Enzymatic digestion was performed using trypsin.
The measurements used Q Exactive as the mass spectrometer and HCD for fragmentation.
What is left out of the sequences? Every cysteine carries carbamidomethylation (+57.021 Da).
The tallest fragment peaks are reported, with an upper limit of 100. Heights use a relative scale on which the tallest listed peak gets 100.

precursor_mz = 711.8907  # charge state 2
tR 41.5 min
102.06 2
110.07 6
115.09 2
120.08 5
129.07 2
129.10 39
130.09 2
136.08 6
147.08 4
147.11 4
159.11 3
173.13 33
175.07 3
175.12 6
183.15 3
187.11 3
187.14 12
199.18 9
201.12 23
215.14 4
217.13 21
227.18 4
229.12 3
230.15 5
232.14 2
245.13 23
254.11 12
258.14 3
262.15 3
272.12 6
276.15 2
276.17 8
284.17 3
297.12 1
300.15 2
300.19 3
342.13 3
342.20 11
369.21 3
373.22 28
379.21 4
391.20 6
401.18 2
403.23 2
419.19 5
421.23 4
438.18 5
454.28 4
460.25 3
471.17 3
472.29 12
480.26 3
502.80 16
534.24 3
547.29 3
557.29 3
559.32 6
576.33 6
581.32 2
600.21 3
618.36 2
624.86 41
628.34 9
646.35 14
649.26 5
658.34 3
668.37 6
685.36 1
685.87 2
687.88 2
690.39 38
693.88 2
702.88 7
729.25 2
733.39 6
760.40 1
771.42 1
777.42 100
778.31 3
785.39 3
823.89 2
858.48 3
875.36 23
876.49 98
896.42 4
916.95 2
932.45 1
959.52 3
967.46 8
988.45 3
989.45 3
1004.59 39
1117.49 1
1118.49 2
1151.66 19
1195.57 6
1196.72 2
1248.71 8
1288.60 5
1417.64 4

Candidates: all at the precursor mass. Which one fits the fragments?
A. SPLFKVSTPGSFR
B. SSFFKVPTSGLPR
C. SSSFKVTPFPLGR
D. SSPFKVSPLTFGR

D
Series b and y, matched ions: 2 for A, 5 for B, 6 for C and 20 for D.

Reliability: 0.99
Peak annotations: 175.12 is y1, 232.14 is y2, 379.21 is y3, 480.26 is y4, 690.39 is y6, 777.42 is y7, 876.49 is y8, 1004.59 is y9, 502.80 is y9^2, 1151.66 is y10, 576.33 is y10^2, 1248.71 is y11, 624.86 is y11^2, 668.37 is y12^2, 175.07 is b2, 272.12 is b3, 419.19 is b4, 547.29 is b5, 646.35 is b6, 733.39 is b7, 760.40 is y7-NH3, 858.48 is y8-H2O, 254.11 is b3-H2O, 401.18 is b4-H2O, 628.34 is b6-H2O, 147.08 is a2, 391.20 is a4, 618.36 is a6, 702.88 is p-H2O^2, 159.11 is int VS-CO, 187.11 is int VS, 187.14 is int LT-CO, 215.14 is int LT, 217.13 is int PF-CO, 245.13 is int PF, 276.17 is int FK, 373.22 is int PFK, 460.25 is int SPFK, 472.29 is int PFKV, 559.32 is int PFKVS, 120.08 is imm. F
Another precursor seems to contribute: SLVSVTKEGLELPEDEEEK, 3+, precursor 711.03. Ions: 147.11 is y1, 201.12 is b2, 276.15 is y2, 300.19 is b3, 534.24 is y4, 649.26 is y5, 778.31 is y6, 875.36 is y7, 988.45 is y8, 1117.49 is y9